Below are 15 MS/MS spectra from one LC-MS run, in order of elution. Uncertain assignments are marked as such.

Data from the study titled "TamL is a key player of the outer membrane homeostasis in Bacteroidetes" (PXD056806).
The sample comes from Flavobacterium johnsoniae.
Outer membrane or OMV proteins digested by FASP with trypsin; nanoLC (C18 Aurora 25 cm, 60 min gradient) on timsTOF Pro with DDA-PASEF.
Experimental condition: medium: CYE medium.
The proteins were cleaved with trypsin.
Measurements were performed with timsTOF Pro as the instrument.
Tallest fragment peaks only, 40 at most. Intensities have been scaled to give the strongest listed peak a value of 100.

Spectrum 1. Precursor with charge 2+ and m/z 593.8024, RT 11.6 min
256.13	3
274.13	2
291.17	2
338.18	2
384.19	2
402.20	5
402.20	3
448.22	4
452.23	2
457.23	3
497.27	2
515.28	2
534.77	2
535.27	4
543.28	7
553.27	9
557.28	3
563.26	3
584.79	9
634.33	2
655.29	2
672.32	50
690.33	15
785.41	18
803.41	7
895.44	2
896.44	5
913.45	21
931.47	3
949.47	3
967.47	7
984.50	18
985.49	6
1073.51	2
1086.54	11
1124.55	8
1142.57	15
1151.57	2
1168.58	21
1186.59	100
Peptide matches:
1) TTAQIHT(-18.01)NYR, 0.50
Peaks accounted for: 256.13 -> b3-H2O, 338.18 -> y2, 384.19 -> b4-H2O, 402.20 -> b4, 448.22 -> y7-H2O^2, 452.23 -> y3, 457.23 -> y7^2, 497.27 -> b5-H2O, 515.28 -> b5, 534.77 -> y9-NH3^2, 535.27 -> y4, 543.28 -> y9^2, 584.79 -> precursor-H2O^2, 634.33 -> b6-H2O, 655.29 -> y5-NH3, 672.32 -> y5, 785.41 -> y6, 895.44 -> y7-H2O, 896.44 -> y7-NH3, 913.45 -> y7, 967.47 -> y8-NH3, 984.50 -> y8, 1186.59 -> precursor

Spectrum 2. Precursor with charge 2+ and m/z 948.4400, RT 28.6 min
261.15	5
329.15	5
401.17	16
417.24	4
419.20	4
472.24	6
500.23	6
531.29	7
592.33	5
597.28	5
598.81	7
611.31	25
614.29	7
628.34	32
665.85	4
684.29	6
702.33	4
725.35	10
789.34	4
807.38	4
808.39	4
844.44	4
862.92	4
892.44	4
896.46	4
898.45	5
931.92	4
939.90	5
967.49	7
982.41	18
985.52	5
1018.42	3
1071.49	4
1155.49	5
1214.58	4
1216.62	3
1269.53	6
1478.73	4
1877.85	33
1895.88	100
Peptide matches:
1) DGLDVNSNNAAT(-18.01)NPNGVNK, 0.85
Modified residues: dehydration on T12
Peaks accounted for: 261.15 -> y2, 329.15 -> internal DVN, 401.17 -> b4, 417.24 -> y4, 500.23 -> b5, 531.29 -> y5, 611.31 -> y6-NH3, 614.29 -> b6, 628.34 -> y6, 684.29 -> b7-NH3, 725.35 -> y7-NH3, 808.39 -> y8-NH3, 896.46 -> y9, 967.49 -> y10, 982.41 -> b10-H2O, 1071.49 -> b11, 1895.88 -> precursor

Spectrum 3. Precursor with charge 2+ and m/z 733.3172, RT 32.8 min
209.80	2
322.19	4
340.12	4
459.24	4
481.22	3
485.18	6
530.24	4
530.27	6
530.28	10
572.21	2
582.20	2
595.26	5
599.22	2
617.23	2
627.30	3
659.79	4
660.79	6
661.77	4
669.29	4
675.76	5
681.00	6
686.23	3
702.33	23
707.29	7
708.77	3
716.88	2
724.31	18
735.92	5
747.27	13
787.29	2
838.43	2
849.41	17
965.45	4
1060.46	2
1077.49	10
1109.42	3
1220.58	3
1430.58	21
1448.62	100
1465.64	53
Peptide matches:
1) QMENNFGDAHFR, 0.99
Modified residues: none; Peptide ends: one end was not made by the enzyme
Peaks accounted for: 322.19 -> y2, 459.24 -> y3, 485.18 -> b4-H2O, 530.24 -> y9-H2O^2, 530.28 -> y4, 595.26 -> y10-NH3^2, 599.22 -> b5-H2O, 617.23 -> b5, 627.30 -> y5-H2O, 669.29 -> y11^2, 702.33 -> y6, 724.31 -> precursor-H2O^2, 747.27 -> b6-NH3, 849.41 -> y7, 1060.46 -> y9-NH3, 1077.49 -> y9

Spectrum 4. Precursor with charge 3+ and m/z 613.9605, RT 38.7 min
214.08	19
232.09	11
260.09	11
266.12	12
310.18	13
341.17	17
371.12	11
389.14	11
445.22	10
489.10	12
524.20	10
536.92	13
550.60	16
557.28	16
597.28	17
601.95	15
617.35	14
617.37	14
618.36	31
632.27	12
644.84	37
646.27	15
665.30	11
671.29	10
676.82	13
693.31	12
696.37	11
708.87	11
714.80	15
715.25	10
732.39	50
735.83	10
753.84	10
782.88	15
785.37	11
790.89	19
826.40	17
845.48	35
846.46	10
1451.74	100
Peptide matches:
1) DGSEYN(+0.98)GGTILDPTSGKK, 0.80
Peaks accounted for: 232.09 -> a3, 260.09 -> b3, 371.12 -> b4-H2O, 389.14 -> b4, 617.35 -> y6, 644.84 -> y13^2, 732.39 -> y7, 790.89 -> y15^2, 845.48 -> y8, 1451.74 -> y14

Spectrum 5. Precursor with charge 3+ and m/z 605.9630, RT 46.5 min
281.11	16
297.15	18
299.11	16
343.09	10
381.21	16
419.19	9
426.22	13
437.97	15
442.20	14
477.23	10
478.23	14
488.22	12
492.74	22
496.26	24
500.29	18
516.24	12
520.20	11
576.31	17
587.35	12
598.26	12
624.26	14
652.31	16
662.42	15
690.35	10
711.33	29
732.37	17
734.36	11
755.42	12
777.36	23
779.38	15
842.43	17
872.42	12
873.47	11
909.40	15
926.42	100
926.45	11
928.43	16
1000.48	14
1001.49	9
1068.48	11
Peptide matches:
1) VIEAYNSIGASYANTDK, 0.65
2) IVEAYNSIGASYANTDK, 0.20
Peaks accounted for for the leading candidate: 477.23 -> y4, 478.23 -> internal YNSI, 576.31 -> b5, 690.35 -> b6, 711.33 -> y6, 777.36 -> b7, 909.40 -> y9-NH3, 926.42 -> y9, 1001.49 -> b10-NH3

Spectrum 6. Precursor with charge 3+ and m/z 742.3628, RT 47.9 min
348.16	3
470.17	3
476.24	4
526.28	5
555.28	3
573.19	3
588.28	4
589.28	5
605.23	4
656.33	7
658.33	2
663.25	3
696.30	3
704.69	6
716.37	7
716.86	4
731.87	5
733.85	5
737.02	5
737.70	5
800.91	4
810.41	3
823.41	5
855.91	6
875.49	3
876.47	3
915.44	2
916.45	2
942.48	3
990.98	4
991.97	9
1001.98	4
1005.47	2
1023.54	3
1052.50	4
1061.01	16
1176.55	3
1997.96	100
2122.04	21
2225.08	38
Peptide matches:
1) NIND(-18.01)GEAVRVPYSTATGYTSK, 0.20
2) NINDGE(-18.01)AVRVPYSTATGYTSK, 0.15
Peaks accounted for for the leading candidate: 348.16 -> internal PYS, 476.24 -> b9^2, 555.28 -> y5, 588.28 -> y11^2, 656.33 -> y6, 696.30 -> b7, 800.91 -> y15^2, 810.41 -> y8-H2O, 855.91 -> b17-NH3^2, 915.44 -> y9, 990.98 -> y19-NH3^2, 1997.96 -> y19, 2225.08 -> precursor

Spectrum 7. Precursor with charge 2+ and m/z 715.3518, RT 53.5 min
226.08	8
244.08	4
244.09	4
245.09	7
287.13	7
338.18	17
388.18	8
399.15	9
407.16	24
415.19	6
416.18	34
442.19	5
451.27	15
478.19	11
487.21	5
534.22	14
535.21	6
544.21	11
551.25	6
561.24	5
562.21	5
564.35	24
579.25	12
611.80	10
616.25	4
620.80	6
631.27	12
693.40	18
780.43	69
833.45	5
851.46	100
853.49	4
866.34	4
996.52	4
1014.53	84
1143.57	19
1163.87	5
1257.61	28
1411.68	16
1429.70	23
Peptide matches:
1) TANQ(+0.98)YASELIYR, 0.98
Modified residues: deamidation on Q4
Peaks accounted for: 287.13 -> b3, 338.18 -> y2, 399.15 -> b4-NH3, 407.16 -> internal NQ(+0.98)Y, 416.18 -> b4, 451.27 -> y3, 478.19 -> internal ANQ(+0.98)Y, 551.25 -> a5, 561.24 -> b5-H2O, 562.21 -> b5-NH3, 564.35 -> y4, 579.25 -> b5, 620.80 -> y10-NH3^2, 693.40 -> y5, 780.43 -> y6, 833.45 -> y7-H2O, 851.46 -> y7, 866.34 -> b8, 996.52 -> y8-H2O, 1014.53 -> y8, 1143.57 -> y9, 1257.61 -> y10, 1429.70 -> precursor

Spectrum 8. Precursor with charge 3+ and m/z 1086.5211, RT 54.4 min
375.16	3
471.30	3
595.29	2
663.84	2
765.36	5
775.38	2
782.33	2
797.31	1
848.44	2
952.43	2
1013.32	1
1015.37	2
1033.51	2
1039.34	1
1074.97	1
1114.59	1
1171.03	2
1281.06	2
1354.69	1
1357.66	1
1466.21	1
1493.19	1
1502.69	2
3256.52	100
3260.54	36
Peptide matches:
1) AAIAELQSHGYNVPNYPEDPQN(+0.98)DSEKEIK, 0.40
2) AAIAELQSHGYNVPNYPEDPQ(+0.98)NDSEKEIK, 0.15
Peaks accounted for for the leading candidate: 765.36 -> y13^2, 848.44 -> y7, 952.43 -> y16^2, 1281.06 -> y22^2, 1354.69 -> b13, 1493.19 -> y26-NH3^2

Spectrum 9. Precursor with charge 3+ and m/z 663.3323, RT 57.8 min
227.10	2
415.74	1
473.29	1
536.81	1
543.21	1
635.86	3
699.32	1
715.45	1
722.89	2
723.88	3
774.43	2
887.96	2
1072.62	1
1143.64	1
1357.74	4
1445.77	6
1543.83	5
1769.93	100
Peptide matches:
1) GC(+57.02)PEVSSQALEDLKVQ(+0.98)AR, 0.55
2) GC(+57.02)PEVSSQALEDLKVQAR at M+1, 0.20
Peaks accounted for for the leading candidate: 415.74 -> y7^2, 536.81 -> y9^2, 715.45 -> y6, 1143.64 -> y10, 1445.77 -> y13

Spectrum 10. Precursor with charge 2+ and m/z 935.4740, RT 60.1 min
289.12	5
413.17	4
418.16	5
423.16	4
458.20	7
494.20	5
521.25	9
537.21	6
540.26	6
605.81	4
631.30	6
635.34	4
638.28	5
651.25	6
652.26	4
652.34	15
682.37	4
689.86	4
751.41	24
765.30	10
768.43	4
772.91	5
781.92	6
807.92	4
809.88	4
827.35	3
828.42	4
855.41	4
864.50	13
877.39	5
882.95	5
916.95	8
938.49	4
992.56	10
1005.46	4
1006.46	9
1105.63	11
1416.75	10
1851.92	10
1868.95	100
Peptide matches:
1) SNHVTIVLGAINNTQSN(+0.98)S, 0.70
2) SNHVTIVLGAINNTQSNS at M+1, 0.20
Peaks accounted for for the leading candidate: 418.16 -> y4-H2O, 458.20 -> internal NNTQ, 521.25 -> b5-H2O, 537.21 -> y5, 651.25 -> y6, 652.34 -> b6, 751.41 -> b7, 765.30 -> y7, 772.91 -> b15-H2O^2, 781.92 -> b15^2, 864.50 -> b8, 882.95 -> b17^2, 992.56 -> b10, 1105.63 -> b11, 1416.75 -> b14-H2O

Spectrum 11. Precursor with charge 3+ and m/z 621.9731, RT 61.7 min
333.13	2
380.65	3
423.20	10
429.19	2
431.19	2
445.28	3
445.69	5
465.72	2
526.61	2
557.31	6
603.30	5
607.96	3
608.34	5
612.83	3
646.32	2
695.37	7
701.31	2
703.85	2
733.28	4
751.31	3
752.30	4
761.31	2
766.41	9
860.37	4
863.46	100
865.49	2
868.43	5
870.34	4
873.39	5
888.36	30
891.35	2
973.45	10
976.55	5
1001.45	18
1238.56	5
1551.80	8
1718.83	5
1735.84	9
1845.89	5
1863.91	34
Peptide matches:
1) GAS(-18.01)DFYQHIPASYLNAK, 0.50
2) GASD(-18.01)FYQHIPASYLNAK, 0.35
Peaks accounted for for the leading candidate: 429.19 -> internal YQH, 445.28 -> y4, 557.31 -> y10^2, 608.34 -> y5, 612.83 -> y11-NH3^2, 646.32 -> internal PASYLN, 695.37 -> y6, 701.31 -> b13-H2O^2, 733.28 -> b7-H2O, 751.31 -> b7, 766.41 -> y7, 860.37 -> a8, 863.46 -> y8, 868.43 -> y15^2, 870.34 -> b8-H2O, 888.36 -> b8, 973.45 -> a9, 976.55 -> y9, 1001.45 -> b9, 1238.56 -> b12-H2O, 1551.80 -> y13, 1718.83 -> y15-NH3, 1735.84 -> y15, 1863.91 -> precursor

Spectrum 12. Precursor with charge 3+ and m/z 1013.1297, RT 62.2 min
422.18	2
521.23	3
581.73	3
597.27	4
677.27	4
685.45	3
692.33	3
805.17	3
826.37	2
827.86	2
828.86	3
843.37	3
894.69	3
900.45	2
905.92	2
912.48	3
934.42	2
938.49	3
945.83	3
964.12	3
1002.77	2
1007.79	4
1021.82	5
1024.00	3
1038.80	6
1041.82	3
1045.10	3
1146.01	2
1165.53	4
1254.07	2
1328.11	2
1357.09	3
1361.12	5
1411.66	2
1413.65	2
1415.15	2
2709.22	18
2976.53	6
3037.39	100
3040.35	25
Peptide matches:
1) SQIGFTNSFSTGRPYNDPNQTQFMN(+0.98)GK, 0.80
Peaks accounted for: 597.27 -> y5, 692.33 -> b13^2, 826.37 -> y7, 827.86 -> y14^2, 905.92 -> y15^2, 934.42 -> y16^2, 1165.53 -> y10, 1411.66 -> y25^2, 2709.22 -> y24, 3037.39 -> precursor

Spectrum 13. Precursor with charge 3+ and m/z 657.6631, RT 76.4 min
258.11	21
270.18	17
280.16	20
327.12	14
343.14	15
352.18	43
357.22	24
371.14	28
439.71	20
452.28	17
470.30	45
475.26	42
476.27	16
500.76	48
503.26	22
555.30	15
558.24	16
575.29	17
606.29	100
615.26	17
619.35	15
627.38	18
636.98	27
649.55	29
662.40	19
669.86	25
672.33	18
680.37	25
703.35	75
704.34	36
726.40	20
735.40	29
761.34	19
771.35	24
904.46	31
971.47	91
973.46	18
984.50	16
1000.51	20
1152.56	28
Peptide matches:
1) C(+57.02)N(-17.03)LMLDKIPTVPMAQEK, 0.40
Peaks accounted for: 258.11 -> internal QE, 343.14 -> a3, 352.18 -> y6^2, 371.14 -> b3, 475.26 -> y4, 500.76 -> y9^2, 606.29 -> y5, 615.26 -> b5, 669.86 -> y12-H2O^2, 703.35 -> y6, 726.40 -> y13-H2O^2, 735.40 -> y13^2, 971.47 -> b8, 1000.51 -> y9, 1152.56 -> b10-NH3

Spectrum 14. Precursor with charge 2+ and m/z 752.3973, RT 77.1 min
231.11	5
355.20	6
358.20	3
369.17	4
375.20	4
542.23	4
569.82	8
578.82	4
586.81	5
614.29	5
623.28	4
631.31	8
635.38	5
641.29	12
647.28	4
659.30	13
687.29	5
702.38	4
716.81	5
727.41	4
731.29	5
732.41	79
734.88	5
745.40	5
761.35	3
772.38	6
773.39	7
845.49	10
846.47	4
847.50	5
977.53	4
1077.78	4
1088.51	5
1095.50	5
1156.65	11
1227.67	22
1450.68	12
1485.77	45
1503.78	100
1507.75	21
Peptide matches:
1) EFAET(-18.01)VIPFIAER, 0.30
2) EFAE(-18.01)TVIPFIAER, 0.10
Peaks accounted for for the leading candidate: 375.20 -> y3, 542.23 -> b5-H2O, 569.82 -> y10-H2O^2, 578.82 -> y10^2, 631.31 -> a6, 641.29 -> b6-H2O, 659.30 -> b6, 732.41 -> y6, 772.38 -> b7, 845.49 -> y7, 1156.65 -> y10, 1227.67 -> y11, 1503.78 -> precursor

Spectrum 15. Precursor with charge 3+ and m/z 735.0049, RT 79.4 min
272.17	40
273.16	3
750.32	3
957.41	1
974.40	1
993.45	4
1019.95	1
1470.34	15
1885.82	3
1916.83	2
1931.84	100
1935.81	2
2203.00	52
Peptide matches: no confident match